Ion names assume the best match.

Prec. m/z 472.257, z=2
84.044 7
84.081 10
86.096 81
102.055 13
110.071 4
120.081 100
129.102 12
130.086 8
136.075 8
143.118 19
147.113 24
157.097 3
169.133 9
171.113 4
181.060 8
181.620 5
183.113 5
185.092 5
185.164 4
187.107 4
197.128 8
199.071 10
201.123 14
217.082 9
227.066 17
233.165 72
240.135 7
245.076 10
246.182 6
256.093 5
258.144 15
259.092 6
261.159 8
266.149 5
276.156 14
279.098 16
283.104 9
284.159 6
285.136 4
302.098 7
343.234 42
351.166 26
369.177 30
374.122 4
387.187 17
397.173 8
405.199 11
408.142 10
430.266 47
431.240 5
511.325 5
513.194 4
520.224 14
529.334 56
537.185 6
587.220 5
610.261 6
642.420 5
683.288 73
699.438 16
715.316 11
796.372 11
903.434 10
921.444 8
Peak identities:
Imm-E-18	84.044
Imm-K-17	84.081
Imm-L/I	86.096
a1	102.055
y1-18	129.102
y1-17	130.086
y1	147.113
a2	217.082
b2-18	227.066
b2	245.076
y2	246.182
int. VSP-18	266.149
int. VSP	284.159
b3	302.098
y3	343.234
b4-18	397.173
y4	430.266
y5-18	511.325
y5	529.334
y6	642.420
y7	699.438
Likeliest peptide: EDGIVSPVK, probability 99%
Modifications: none
Monoisotopic mass: 942.5022 Da
Bonds covered: 7 of 8
Precursor neutral mass: 942.499 Da
Residues whose order the peaks leave open: E1-D2

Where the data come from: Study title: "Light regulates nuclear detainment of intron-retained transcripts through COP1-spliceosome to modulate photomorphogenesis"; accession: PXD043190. The origin of the sample is Arabidopsis thaliana. Conditions of this sample: genotype: DCS2 overexpression (YFP tag); treatment: immunoprecipitation bait DCS2 (YFP tag). Proteins were digested with trypsin. Precursors were fragmented using HCD; instrument: Orbitrap Fusion.